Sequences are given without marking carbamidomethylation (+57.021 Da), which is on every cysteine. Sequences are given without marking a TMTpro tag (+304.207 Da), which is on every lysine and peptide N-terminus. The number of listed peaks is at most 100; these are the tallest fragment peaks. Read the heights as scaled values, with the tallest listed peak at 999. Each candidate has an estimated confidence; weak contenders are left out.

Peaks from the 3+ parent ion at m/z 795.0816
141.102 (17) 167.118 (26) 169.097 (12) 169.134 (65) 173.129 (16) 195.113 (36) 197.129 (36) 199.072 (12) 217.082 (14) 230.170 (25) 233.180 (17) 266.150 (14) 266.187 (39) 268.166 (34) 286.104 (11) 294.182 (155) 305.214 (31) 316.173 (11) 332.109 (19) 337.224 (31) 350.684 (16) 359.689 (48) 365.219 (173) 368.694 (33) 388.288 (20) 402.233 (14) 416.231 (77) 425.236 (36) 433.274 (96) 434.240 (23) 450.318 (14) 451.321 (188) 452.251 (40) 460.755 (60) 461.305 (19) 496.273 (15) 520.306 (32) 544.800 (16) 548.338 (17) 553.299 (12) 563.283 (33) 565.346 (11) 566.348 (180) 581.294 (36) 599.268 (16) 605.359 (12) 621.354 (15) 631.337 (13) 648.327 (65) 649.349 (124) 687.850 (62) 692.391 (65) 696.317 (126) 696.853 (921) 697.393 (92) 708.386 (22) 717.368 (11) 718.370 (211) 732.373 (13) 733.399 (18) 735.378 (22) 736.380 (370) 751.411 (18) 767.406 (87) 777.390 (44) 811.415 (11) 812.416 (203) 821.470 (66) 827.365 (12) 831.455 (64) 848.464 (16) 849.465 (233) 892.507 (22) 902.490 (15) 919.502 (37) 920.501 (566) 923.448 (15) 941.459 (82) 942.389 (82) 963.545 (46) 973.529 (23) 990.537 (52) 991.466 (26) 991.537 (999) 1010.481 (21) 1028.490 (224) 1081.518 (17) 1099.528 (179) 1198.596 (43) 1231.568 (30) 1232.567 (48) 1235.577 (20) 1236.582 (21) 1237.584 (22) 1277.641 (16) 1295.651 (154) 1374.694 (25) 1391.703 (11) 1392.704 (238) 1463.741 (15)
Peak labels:
y1 +K 451.321
y2 +D 566.348
y3 +M 697.393
y4 +D 812.416
y5 +E 941.459
y6 +S 1028.490
y7 +A 1099.528
y8 +V 1198.596
y9 +P 1295.651
y9++ 648.327
y10 +P 1392.704
y10++ 696.853
y11 +A 1463.741
y11++ 732.373
b1 +Q 433.274
b2 +S 520.306
b3 +E 649.349
b4 +S 736.380
b5 +I 849.465
b6 +A 920.501
b7 +A 991.537
y2-H2O 548.338
y5-H2O 923.448
y6-H2O 1010.481
y7-H2O 1081.518
y9-H2O 1277.641
y10-H2O 1374.694
y10-H2O++ 687.850
b3-H2O 631.337
b4-H2O 718.370
b5-H2O 831.455
b6-H2O 902.490
b7-H2O 973.529
a3 621.354
a4 708.386
a5 821.470
a6 892.507
a7 963.545
int(AP-CO) 141.102
int(PP-CO) 167.118
int(AP) 169.097
int(PV-CO) 169.134
int(PP) 195.113
int(PV) 197.129
int(SE-H2O) 199.072
int(SE) 217.082
int(APP) 266.150
int(PVA) 268.166
int(PPV) 294.182
int(SED) 332.109
int(APPV) 365.219
int(PPVAS) 452.251
int(PPVASE) 581.294
int(PVASED) 599.268
whole tag 305.214
Call: QSESIAAPPVASEDMDK
Assignment confidence: firm, 99%
Elemental formula: C89[13C]14H169N21[15N]4O36S; Precursor error: -0.2 ppm; Share of listed intensity explained: 82%; Bond coverage: 16 of 16

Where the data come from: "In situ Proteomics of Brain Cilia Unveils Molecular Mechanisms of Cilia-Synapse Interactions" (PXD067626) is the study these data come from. Source species: Mus musculus. Experimental condition: extract: streptavidin-enriched biotinylated proteins; fraction: fraction 3. The proteins underwent trypsin digestion. Fragmentation used: HCD.